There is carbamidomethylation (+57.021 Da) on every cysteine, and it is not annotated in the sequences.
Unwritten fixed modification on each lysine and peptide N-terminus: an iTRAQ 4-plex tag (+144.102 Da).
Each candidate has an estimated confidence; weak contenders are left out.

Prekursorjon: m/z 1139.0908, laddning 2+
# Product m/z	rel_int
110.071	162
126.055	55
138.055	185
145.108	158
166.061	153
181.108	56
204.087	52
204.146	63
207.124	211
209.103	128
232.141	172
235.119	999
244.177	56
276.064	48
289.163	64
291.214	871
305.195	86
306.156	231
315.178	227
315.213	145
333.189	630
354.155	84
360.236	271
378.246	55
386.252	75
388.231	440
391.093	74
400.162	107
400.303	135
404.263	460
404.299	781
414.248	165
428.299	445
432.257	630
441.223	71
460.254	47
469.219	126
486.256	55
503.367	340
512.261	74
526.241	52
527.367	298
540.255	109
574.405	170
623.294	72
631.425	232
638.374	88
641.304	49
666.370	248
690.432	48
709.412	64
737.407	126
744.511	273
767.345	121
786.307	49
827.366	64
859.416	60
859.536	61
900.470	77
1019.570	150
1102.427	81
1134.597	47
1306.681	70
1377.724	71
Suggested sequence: STVPHAYATADCDLGAVLK
Assignment confidence: secure, 99%
Close rivals: none found
Modifications: only the fixed ones
Elemental formula: C94[13C]6H161N25[15N]2O31S
Monoisotopic mass: 2276.1715 Da
Mass error: -1.9 ppm
Intensity explained: 72%
Bond coverage: 16 of 18
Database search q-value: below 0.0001
Protein's organism: Mus musculus
Neutral mass: 2276.167 Da
Stretches of unproven order: P4-H5, T9-A10
Labelled peaks:
110.071: H immonium
145.108: tag ion
181.108: internal HA-CO
204.146: a1+
207.124: internal PH-CO
209.103: internal HA
232.141: b1+
235.119: internal PH
276.064: internal DC
291.214: y1+
305.195: a2+
306.156: internal PHA
315.178: b2-H2O+
333.189: b2+
391.093: internal DCD
404.263: a3+
404.299: y2+
414.248: b3-H2O+
432.257: b3+
469.219: internal PHAY
503.367: y3+
540.255: internal PHAYA
574.405: y4+
631.425: y5+
638.374: a5+
641.304: internal PHAYAT
666.370: b5+
709.412: a6+
737.407: b6+
744.511: y6+
767.345: b13++
859.536: y7+
900.470: b7+
1019.570: y8+
1134.597: y9+
1306.681: y11+
1377.724: y12+

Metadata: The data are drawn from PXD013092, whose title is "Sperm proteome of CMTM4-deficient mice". The biological material was derived from Mus musculus. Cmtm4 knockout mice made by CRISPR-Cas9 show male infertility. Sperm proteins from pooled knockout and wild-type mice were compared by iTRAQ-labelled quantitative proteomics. Sample conditions: material: sperm; itraq mix: Cmtm4 knockout and wild type. Digestion was done with trypsin. Instrument = Q Exactive.